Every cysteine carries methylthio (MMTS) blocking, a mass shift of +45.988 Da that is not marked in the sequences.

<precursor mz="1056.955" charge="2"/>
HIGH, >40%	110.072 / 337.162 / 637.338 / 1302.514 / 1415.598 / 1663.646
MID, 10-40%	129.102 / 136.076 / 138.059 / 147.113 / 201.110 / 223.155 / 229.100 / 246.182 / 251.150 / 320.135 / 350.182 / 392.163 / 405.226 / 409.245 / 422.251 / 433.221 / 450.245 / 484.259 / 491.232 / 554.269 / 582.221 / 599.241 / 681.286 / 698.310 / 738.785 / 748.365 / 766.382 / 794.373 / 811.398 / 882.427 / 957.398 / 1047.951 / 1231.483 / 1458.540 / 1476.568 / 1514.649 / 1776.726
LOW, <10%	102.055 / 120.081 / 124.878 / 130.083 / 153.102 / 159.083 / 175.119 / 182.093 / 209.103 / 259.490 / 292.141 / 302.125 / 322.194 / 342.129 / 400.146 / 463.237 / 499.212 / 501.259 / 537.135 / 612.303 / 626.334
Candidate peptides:
1) QAHLCVLASNCDEPMYVK: very strong
Chemical formula: C88H141N23O27S5; Intensity explained: 86%; Cleavages seen: 12 of 17; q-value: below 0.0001; Protein: Small ribosomal subunit protein eS12 (RPS12, P84175); Protein positions: 46-63; Order not fixed by the main ion series: Q1-A2, S9-D12, P14-M15
Peaks accounted for: y1 147.113, y2 246.182, y3 409.245, y5 637.338, y6 766.382, y10 1231.483, y11 1302.514, y12 1415.598, y13 1514.649, y14 1663.646, y15 1776.726, y16 2+ 957.398, b3 337.162, b4 450.245, b5 599.241, b6 698.310, b7 811.398, b8 882.427, b13 1476.568, b13 2+ 738.785, y1-H2O 129.102, y6-H2O 748.365, b2-H2O 182.093, b3-NH3 320.135, b4-NH3 433.221, b5-NH3 582.221, b6-NH3 681.286, b7-NH3 794.373, b13-H2O 1458.540, a4 422.251, precursor-H2O 2+ 1047.951, internal-AH 209.103, internal-HL-CO 223.155, internal-PM 229.100, internal-HL 251.150, internal-DEP 342.129, internal-PMY 392.163, internal-HLC 400.146, internal-PMYV 491.232, internal-HLCV 499.212, imm E 102.055, imm H 110.072, imm Y 136.076

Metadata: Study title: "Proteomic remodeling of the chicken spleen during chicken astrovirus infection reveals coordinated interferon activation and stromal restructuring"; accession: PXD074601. Organism: Gallus gallus. Sample conditions: strain: specific-pathogen-free White Leghorn; material: spleen; time: 4 days post-infection. Proteins were digested with trypsin. Note that the instrument was Q Exactive.